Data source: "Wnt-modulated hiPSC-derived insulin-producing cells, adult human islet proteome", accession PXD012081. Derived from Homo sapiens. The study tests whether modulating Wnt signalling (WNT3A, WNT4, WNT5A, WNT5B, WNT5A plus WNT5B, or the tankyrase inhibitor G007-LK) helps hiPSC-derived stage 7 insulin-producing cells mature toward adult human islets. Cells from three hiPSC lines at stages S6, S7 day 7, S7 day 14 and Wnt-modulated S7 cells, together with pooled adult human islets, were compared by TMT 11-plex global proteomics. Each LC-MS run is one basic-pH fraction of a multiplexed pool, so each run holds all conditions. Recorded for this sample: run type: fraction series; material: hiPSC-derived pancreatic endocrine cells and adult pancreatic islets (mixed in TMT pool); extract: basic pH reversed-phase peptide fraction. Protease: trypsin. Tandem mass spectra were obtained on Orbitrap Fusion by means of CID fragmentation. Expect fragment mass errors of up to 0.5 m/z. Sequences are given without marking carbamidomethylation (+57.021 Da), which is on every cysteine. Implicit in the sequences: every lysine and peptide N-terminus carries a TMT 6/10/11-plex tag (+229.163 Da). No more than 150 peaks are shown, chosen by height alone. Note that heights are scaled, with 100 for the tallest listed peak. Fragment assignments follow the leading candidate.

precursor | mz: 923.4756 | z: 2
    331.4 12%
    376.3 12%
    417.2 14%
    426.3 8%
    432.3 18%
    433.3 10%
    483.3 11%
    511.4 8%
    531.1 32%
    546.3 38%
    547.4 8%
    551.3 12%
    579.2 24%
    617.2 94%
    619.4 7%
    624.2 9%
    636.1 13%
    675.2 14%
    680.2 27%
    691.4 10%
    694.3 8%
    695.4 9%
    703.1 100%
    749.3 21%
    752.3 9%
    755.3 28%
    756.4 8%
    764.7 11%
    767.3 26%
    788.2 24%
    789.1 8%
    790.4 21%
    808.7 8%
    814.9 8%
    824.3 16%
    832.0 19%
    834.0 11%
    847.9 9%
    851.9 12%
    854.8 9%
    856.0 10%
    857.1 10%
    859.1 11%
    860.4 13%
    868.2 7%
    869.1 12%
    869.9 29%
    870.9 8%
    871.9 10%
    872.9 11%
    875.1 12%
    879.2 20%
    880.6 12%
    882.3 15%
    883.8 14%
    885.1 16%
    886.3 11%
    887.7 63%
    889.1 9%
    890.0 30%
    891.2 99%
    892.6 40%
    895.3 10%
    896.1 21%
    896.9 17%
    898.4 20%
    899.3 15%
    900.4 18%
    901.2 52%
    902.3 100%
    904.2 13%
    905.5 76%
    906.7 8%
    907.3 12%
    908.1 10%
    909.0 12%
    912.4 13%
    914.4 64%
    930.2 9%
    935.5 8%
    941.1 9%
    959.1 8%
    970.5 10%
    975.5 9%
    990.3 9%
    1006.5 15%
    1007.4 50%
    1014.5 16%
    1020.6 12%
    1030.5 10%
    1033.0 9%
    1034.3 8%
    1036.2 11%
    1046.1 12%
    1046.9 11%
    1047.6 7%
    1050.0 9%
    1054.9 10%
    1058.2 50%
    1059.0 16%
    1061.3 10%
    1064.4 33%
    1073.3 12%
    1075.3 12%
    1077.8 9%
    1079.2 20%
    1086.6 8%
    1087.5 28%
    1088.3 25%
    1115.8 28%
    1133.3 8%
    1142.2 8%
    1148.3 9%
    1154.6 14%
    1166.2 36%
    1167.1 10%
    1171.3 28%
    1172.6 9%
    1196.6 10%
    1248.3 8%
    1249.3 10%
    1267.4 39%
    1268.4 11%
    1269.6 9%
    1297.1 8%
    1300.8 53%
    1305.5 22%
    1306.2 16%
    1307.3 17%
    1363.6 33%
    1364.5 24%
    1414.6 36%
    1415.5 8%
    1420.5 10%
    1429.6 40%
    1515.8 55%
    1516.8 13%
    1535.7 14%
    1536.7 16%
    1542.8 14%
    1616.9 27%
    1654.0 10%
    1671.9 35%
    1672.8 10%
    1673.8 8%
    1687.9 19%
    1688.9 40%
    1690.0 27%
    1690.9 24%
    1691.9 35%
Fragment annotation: 417.2 y3 +LER, 546.3 y4 +E, 675.2 y5 +E, 788.2 y6 +L, 1166.2 y9 +SYQ, 1267.4 y10 +T, 1414.6 y11 +F, 1515.8 y12 +T, 432.3 b2 +TT, 579.2 b3 +F, 680.2 b4 +T, 767.3 b5 +S, 1300.8 b9, 1429.6 b10 +E, 1542.8 b11 +L, 1671.9 b12 +E, 749.3 b5-18, 912.4 b6-18, 1154.6 b8-17, 551.3 a3, 914.4 precursor-18^2+, 547.4 y4 isotope, 789.1 y6 isotope, 1167.1 y9 isotope, 1268.4 y10 isotope, 1415.5 y11 isotope, 1516.8 y12 isotope, 1672.8 b12 isotope
Interpretation: TTFTSYQLEELER
Confidence: 99%
Monoisotopic mass: 1844.9359 Da; Bonds covered: 11 of 12; Protein's organism: Homo sapiens; Measured neutral mass: 1844.937 Da; Residues the ladder does not order: Y6-Q7